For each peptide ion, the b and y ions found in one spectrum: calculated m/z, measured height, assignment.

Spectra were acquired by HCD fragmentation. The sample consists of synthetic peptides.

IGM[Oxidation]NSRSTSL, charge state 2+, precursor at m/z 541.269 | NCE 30
132.102 -- 14 = y1
171.113 -- 15 = b2
219.134 -- 31 = y2
318.148 -- 9 = b3
320.182 -- 2 = y3
432.206 -- 7 = b8(2+)
456.216 -- 17 = y8(2+)
475.722 -- 8 = b9(2+)
484.727 -- 11 = y9(2+)
563.315 -- 10 = y5
650.347 -- 20 = y6
675.324 -- 5 = b6
762.356 -- 5 = b7
764.390 -- 56 = y7
863.404 -- 18 = b8
911.425 -- 20 = y8
950.436 -- 14 = b9
968.447 -- 100 = y9

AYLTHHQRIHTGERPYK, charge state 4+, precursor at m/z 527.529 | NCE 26
147.113 -- 6 = y1
235.108 -- 12 = b2
507.939 -- 6 = y12(3+)
553.626 -- 12 = y13(3+)
587.308 -- 32 = y14(3+)
625.003 -- 100 = y15(3+)
679.357 -- 21 = y16(3+)
761.405 -- 6 = y12(2+)

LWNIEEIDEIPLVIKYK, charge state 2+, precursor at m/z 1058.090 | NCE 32
147.113 -- 11 = y1
300.171 -- 73 = b2
310.176 -- 20 = y2
414.214 -- 100 = b3
438.271 -- 39 = y3
527.298 -- 17 = b4
551.355 -- 33 = y4
650.424 -- 12 = y5
656.340 -- 11 = b5
763.508 -- 5 = y6
785.383 -- 17 = b6
860.560 -- 92 = y7
898.467 -- 6 = b7
973.644 -- 18 = y8
1013.494 -- 5 = b8
1102.687 -- 19 = y9
1142.536 -- 6 = b9
1217.714 -- 47 = y10
1330.798 -- 25 = y11
1459.841 -- 23 = y12
1588.883 -- 41 = y13
1701.967 -- 8 = y14
1816.010 -- 5 = y15

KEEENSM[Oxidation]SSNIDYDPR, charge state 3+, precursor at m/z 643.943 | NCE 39
175.119 -- 13 = y1
258.145 -- 1 = b2
272.172 -- 100 = y2
387.187 -- 2 = b3
516.230 -- 2 = b4
550.262 -- 3 = y4
630.273 -- 3 = b5
665.289 -- 6 = y5
717.305 -- 4 = b6
778.373 -- 3 = y6
864.340 -- 2 = b7
892.416 -- 3 = y7
1152.447 -- 2 = b10

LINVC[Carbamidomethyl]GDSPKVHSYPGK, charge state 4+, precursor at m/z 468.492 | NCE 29
147.113 -- 4 = y1
204.134 -- 3 = y2
227.175 -- 17 = b2
301.187 -- 36 = y3
341.218 -- 7 = b3
344.674 -- 2 = y6(2+)
367.201 -- 2 = y10(3+)
394.208 -- 1 = y7(2+)
424.551 -- 1 = y12(3+)
440.287 -- 2 = b4
464.250 -- 4 = y4
477.894 -- 18 = y13(3+)
506.782 -- 7 = y9(2+)
510.917 -- 9 = y14(3+)
548.931 -- 7 = y15(3+)
550.298 -- 13 = y10(2+)
551.282 -- 8 = y5
586.626 -- 4 = y16(3+)
607.812 -- 5 = y11(2+)
636.323 -- 42 = y12(2+)
688.341 -- 6 = y6
716.338 -- 100 = y13(2+)
765.872 -- 12 = y14(2+)
772.366 -- 3 = b7
787.410 -- 2 = y7
822.894 -- 6 = y15(2+)
1012.557 -- 3 = y9
1099.589 -- 1 = y10

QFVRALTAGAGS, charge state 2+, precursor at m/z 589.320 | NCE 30
106.050 -- 52 = y1
163.071 -- 100 = y2
234.108 -- 16 = y3
276.134 -- 16 = b2
291.130 -- 23 = y4
358.216 -- 7 = b6(2+)
362.167 -- 15 = y5
408.740 -- 11 = b7(2+)
444.259 -- 13 = b8(2+)
463.215 -- 15 = y6
472.769 -- 87 = b9(2+)
508.288 -- 16 = b10(2+)
536.799 -- 13 = b11(2+)
602.341 -- 8 = b5
715.425 -- 30 = b6
803.437 -- 8 = y9
816.473 -- 34 = b7
887.510 -- 51 = b8
944.531 -- 87 = b9
1015.568 -- 62 = b10
1072.590 -- 7 = b11

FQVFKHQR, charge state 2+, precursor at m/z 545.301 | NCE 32
175.119 -- 30 = y1
276.134 -- 98 = b2
284.669 -- 4 = y4(2+)
303.178 -- 17 = y2
358.204 -- 7 = y5(2+)
375.203 -- 23 = b3
407.738 -- 29 = y6(2+)
440.236 -- 52 = y3
471.767 -- 14 = y7(2+)
568.331 -- 36 = y4
715.400 -- 93 = y5
814.468 -- 100 = y6
915.484 -- 3 = b7
942.527 -- 6 = y7